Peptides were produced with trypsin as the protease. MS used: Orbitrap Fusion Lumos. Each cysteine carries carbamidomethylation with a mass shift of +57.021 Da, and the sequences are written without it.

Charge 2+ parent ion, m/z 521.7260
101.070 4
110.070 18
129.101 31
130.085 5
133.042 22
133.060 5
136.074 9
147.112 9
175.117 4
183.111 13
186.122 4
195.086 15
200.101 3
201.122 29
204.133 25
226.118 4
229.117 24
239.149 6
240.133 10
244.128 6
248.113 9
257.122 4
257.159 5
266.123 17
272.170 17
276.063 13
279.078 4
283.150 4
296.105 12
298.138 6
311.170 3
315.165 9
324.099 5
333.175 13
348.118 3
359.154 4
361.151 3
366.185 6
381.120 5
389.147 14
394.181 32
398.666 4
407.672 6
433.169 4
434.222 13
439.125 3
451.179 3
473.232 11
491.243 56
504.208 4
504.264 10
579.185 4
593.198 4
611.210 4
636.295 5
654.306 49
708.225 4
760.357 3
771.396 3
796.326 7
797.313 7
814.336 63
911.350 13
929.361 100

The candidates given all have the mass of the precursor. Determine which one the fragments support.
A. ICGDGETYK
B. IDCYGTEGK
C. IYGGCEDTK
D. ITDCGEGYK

Answer: B

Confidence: very high
Ion assignments: 147.11 -> y1+, 204.13 -> y2+, 333.18 -> y3+, 434.22 -> y4+, 491.24 -> y5+, 654.31 -> y6+, 814.34 -> y7+, 407.67 -> y7++, 929.36 -> y8+, 229.12 -> b2+, 389.15 -> b3+, 129.10 -> y1-H2O+, 130.09 -> y1-NH3+, 186.12 -> y2-H2O+, 315.17 -> y3-H2O+, 473.23 -> y5-H2O+, 636.30 -> y6-H2O+, 796.33 -> y7-H2O+, 797.31 -> y7-NH3+, 398.67 -> y7-H2O++, 911.35 -> y8-H2O+, 201.12 -> a2+, 361.15 -> a3+, 276.06 -> int DC, 296.11 -> int CY-CO, 324.10 -> int CY, 381.12 -> int CYG, 439.13 -> int DCY, 451.18 -> int YGTE, 133.04 -> imm C(cam), 136.07 -> imm Y